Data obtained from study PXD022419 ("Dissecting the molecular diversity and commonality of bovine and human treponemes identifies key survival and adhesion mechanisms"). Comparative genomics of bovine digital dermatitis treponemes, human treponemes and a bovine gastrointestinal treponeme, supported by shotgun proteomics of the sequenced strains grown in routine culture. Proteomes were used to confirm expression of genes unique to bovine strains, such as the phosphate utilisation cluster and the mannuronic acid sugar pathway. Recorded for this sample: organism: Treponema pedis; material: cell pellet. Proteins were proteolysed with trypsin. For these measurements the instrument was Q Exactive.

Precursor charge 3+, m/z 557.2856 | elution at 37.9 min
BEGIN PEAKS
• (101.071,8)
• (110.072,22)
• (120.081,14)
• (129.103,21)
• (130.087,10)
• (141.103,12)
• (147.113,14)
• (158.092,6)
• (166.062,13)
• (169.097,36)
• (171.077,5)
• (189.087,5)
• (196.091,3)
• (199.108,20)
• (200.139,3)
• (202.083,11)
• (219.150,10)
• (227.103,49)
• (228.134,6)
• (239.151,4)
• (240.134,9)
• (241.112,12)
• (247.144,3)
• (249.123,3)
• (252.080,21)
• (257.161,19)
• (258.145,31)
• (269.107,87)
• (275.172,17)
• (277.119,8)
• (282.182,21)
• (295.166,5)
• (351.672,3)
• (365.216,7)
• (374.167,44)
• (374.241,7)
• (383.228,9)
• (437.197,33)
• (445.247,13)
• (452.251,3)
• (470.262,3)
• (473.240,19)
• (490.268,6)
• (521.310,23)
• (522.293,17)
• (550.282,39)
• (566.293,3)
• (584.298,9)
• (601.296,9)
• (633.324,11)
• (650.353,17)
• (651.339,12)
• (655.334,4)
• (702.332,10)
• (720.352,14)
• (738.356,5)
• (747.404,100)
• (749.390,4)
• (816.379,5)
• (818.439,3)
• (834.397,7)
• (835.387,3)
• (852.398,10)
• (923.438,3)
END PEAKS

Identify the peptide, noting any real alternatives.
#1 MHPAITSNAPEFVQK | secure

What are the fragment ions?
101.071 is Q immonium | 110.072 is H immonium | 120.081 is F immonium | 129.103 is y1-H2O | 130.087 is y1-NH3 | 141.103 is internal PA-CO | 147.113 is y1 | 169.097 is internal PA | 171.077 is internal TS-H2O | 189.087 is internal TS | 199.108 is internal PE-CO | 200.139 is internal VQ-CO | 202.083 is internal SN | 219.150 is internal FV-CO | 227.103 is internal PE | 228.134 is internal VQ | 241.112 is a2 | 247.144 is internal FV | 249.123 is internal EF-CO | 257.161 is y2-H2O | 258.145 is y2-NH3 | 269.107 is b2 | 275.172 is y2 | 277.119 is internal EF | 282.182 is internal PAI | 374.167 is internal TSNA | 374.241 is y3 | 383.228 is internal PAIT | 437.197 is b4 | 470.262 is internal PAITS | 473.240 is internal PEFV | 521.310 is y4 | 550.282 is b5 | 601.296 is internal PEFVQ | 633.324 is b6-H2O | 650.353 is y5 | 651.339 is b6 | 720.352 is b7-H2O | 738.356 is b7 | 747.404 is y6 | 818.439 is y7 | 834.397 is b8-H2O | 835.387 is b8-NH3 | 852.398 is b8 | 923.438 is b9

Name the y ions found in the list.
y1, y2, y3, y4, y5, y6 and y7.